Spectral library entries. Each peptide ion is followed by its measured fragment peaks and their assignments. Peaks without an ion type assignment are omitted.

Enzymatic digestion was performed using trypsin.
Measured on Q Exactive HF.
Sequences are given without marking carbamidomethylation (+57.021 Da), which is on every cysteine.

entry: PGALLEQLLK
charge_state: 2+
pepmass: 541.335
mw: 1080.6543
mz_values: [84.045,84.081,86.097,101.071,102.055,127.087,129.102,130.086,147.112,155.081,226.118,242.150,258.108,260.197,311.207,339.203,353.181,371.192,373.281,452.286,501.339,630.382,709.388,743.464,984.610]
intensity_values: [12,14,100,7,12,13,19,12,24,34,41,7,6,10,10,10,6,11,5,6,7,9,5,8,10]
ion: ["imm. E-H2O","imm. K-NH3","imm. L/I","imm. Q","imm. E","a(2)","y(1)-H2O","y(1)-NH3","y(1)","b(2)","b(3)","internal QL","internal EQ","y(2)","a(4)","b(4)","internal LEQ-H2O","internal LEQ","y(3)","b(5)","y(4)","y(5)","b(7)","y(6)","y(9)"]
Est. probability: 99%